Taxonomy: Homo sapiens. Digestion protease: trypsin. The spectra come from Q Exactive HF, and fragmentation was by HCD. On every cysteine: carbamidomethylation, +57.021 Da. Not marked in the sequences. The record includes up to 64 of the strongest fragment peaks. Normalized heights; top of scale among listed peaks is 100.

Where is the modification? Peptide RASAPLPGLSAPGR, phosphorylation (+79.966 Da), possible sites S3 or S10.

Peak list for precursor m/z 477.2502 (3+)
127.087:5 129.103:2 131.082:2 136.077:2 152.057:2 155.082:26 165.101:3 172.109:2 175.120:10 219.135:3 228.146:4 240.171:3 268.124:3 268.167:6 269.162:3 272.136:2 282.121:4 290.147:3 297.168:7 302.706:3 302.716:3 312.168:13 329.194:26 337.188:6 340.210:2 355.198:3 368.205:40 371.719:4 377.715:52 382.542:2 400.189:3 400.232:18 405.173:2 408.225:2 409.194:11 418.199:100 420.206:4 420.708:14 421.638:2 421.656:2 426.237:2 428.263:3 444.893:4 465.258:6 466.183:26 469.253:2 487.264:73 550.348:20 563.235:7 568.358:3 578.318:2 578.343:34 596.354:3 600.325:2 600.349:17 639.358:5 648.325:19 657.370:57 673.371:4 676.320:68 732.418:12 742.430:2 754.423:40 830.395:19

The site is S3, and the peptide is written RAS(+79.97)APLPGLSAPGR. When tested against y5 at 487.264, y7 at 657.370 and b6 at 676.320, the placement at S3 holds and the placement at S10 does not.

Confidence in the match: 0.99
Peak identities:
m/z 175.120: y1
m/z 329.194: y3
m/z 165.101: y3++
m/z 400.232: y4
m/z 487.264: y5
m/z 600.349: y6
m/z 657.370: y7
m/z 754.423: y8
m/z 377.715: y8++
m/z 228.146: b2
m/z 466.183: b4
m/z 563.235: b5
m/z 282.121: b5++
m/z 676.320: b6
m/z 830.395: b8
m/z 312.168: y3-NH3
m/z 469.253: y5-H2O
m/z 639.358: y7-H2O
m/z 297.168: b3-H3PO4
m/z 368.205: b4-H3PO4
m/z 465.258: b5-H3PO4
m/z 578.343: b6-H3PO4
m/z 732.418: b8-H3PO4
m/z 648.325: a6
m/z 127.087: int. PG-CO
m/z 155.082: int. PG
m/z 268.167: int. LPG
m/z 355.198: int. PGLS
m/z 426.237: int. PGLSA